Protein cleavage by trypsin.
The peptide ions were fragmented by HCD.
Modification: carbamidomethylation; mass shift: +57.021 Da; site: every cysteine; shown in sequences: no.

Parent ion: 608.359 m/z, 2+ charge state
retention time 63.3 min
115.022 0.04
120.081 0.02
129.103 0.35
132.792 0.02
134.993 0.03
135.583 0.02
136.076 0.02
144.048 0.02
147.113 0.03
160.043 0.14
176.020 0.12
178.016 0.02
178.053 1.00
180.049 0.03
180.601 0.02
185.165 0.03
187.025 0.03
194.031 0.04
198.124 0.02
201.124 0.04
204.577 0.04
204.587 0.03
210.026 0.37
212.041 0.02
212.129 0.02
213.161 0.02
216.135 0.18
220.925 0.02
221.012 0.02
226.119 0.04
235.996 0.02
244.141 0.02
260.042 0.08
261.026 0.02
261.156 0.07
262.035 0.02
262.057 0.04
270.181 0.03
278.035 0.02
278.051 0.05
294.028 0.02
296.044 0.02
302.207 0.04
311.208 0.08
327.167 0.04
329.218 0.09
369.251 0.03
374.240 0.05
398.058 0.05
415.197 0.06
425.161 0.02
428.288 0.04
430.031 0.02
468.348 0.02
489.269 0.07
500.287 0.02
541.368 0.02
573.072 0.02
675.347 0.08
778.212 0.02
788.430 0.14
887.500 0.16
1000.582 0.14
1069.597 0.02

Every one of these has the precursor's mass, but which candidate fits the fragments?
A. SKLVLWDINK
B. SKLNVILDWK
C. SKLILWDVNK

Candidate A: SKLVLWDINK.

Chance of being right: 99%
Ions assigned: 129.103: y1-H2O, 147.113: y1, 198.124: b2-H2O, 216.135: b2, 261.156: y2, 311.208: b3-H2O, 329.218: b3, 374.240: y3, 415.197: int(LWD), 428.288: b4, 489.269: y4, 541.368: b5, 675.347: y5, 788.430: y6, 887.500: y7, 1000.582: y8, 1069.597: b9